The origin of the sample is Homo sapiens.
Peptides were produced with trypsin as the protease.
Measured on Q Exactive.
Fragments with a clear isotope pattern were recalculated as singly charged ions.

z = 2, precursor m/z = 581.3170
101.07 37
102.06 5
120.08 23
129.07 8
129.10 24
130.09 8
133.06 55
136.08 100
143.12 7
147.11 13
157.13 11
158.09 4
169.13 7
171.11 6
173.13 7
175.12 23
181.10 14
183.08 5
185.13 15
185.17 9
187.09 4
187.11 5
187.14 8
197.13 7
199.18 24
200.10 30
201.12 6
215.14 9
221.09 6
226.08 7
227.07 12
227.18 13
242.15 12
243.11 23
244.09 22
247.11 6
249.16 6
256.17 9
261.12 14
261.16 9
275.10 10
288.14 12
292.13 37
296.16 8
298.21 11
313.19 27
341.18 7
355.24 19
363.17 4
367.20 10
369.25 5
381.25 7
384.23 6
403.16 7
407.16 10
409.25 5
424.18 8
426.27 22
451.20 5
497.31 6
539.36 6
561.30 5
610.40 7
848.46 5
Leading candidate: LLQALAQYQN (0.99)
Precursor error: +0.4 ppm; Backbone bonds with an ion: 8 of 9; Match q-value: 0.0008; Source protein: Myb-binding protein 1A (MYBBP1A, Q9BQG0); Precursor neutral mass: 1160.619 Da; Peptide ends: one end was not made by the enzyme; Residues the ladder does not order: none
Fragment annotation: {"Q immonium": 101.07, "y1": 133.06, "Y immonium": 136.08, "a2": 199.18, "b2": 227.18, "y2-H2O": 243.11, "y2-NH3": 244.09, "internal ALA": 256.17, "y2": 261.12, "internal LQA": 313.19, "b3": 355.24, "internal AQY": 363.17, "internal QALA": 384.23, "y3-NH3": 407.16, "b4-NH3": 409.25, "y3": 424.18, "b4": 426.27, "b5": 539.36, "b6": 610.40}